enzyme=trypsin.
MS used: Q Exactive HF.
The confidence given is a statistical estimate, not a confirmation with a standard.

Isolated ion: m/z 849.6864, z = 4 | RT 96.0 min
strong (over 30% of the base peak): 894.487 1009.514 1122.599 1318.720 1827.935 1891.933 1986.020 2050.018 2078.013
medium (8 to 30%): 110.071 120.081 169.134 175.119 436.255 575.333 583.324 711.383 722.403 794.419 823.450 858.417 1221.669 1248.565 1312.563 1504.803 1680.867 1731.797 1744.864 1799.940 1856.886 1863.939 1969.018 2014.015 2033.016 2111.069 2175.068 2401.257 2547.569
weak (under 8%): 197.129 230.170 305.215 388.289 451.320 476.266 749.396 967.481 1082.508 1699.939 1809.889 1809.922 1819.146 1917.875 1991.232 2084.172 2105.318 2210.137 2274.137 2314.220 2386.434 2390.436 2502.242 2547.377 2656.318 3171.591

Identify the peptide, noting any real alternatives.
[TMTpro]-MFQM[Oxidation]HSDDK[TMTpro]FWPVLDATFVMVAR
Confidence: confident, 99%

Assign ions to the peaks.
110.071 is Imm-H; 120.081 is Imm-F; 169.134 is int(PV-CO); 175.119 is y1; 197.129 is int(PV); 305.215 is intact tag; 436.255 is b1; 476.266 is y4; 575.333 is y5; 583.324 is b2; 711.383 is b3; 722.403 is y6; 794.419 is b4-CH4SO; 823.450 is y7; 858.417 is b4; 894.487 is y8; 1009.514 is y9; 1082.508 is b6; 1122.599 is y10; 1221.669 is y11; 1248.565 is b8-CH4SO; 1312.563 is b8; 1318.720 is y12; 1504.803 is y13; 1680.867 is b9-CH4SO; 1744.864 is b9; 1827.935 is b10-CH4SO; 1863.939 is a10; 1891.933 is b10; 2014.015 is b11-CH4SO; 2050.018 is a11; 2078.013 is b11; 2084.172 is y15; 2111.069 is b12-CH4SO; 2175.068 is b12; 2210.137 is b13-CH4SO; 2274.137 is b13; 2314.220 is y17; 2401.257 is y18; 2502.242 is b15; 2656.318 is b17-H2O

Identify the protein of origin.
Acyl-CoA thioesterase 9 (Acot9, Q5U2X8), residues 184 to 206.